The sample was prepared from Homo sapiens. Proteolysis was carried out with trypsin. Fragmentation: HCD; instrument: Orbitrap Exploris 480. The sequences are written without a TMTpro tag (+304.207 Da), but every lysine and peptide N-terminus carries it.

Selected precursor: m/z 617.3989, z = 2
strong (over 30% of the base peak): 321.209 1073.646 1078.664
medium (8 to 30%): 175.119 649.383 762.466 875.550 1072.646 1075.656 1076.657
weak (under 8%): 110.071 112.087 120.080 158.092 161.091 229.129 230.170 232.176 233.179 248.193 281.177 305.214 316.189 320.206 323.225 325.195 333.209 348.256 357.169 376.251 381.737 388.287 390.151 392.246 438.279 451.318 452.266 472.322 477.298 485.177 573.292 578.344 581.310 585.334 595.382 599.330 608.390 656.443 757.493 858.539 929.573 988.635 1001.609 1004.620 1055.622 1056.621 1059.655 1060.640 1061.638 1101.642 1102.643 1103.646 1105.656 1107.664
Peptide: ATTAILIAR
ID confidence: 99%
Formula: C49[13C]7H101N13[15N]2O15
Monoisotopic mass: 1232.7777 Da
Precursor mass error: +4.5 ppm
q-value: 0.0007
Taxon: Homo sapiens
Cleavage: one end was not made by the enzyme
Identified fragments: y1 (175.12); y4 (472.32); y6 (656.44); y7 (757.49); y8 (858.54); b1 (376.25); b2 (477.30); b3 (578.34); b4 (649.38); b5 (762.47); b6 (875.55); b7 (988.64); y1-NH3 (158.09); y2-NH3 (229.13); a1 (348.26); prec-H2O 2+ (608.39); immonium R-NH3 (112.09); whole tag (305.21)